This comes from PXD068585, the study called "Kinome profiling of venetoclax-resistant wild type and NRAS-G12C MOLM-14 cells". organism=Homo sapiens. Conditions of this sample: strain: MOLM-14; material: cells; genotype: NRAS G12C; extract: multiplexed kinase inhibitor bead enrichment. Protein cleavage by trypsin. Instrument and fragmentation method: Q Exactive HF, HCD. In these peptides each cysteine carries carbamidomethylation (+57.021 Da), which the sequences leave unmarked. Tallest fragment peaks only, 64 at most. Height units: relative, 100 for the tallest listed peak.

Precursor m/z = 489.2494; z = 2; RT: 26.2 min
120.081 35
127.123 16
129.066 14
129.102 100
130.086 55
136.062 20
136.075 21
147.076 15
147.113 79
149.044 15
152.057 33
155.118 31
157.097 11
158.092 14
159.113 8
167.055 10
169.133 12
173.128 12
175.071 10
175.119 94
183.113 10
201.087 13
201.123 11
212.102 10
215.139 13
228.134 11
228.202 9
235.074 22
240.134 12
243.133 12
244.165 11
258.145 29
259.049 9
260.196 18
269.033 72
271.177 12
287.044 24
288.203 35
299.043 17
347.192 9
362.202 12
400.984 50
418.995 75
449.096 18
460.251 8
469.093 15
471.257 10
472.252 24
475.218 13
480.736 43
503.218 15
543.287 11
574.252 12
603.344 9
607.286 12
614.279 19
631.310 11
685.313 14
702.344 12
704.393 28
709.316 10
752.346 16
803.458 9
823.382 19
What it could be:
1. (+26.02)-KAFEEAEK 90%
Modifications: an acetaldehyde adduct on the N-terminus
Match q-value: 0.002
Protein match: Transitional endoplasmic reticulum ATPase (VCP, P55072)
Protein's organism: Homo sapiens
Neutral mass: 976.484 Da
Residues whose order the peaks leave open: F3-E5
Annotation: 120.081 immonium F | 127.123 a1+ | 129.102 y1-H2O+ | 130.086 y1-NH3+ | 147.113 y1+ | 155.118 b1+ | 258.145 y2-H2O+ | 347.192 y3+ | 480.736 p-NH3++ | 614.279 b5-NH3+ | 631.310 b5+ | 685.313 b6-NH3+ | 702.344 b6+ | 752.346 y6+ | 823.382 y7+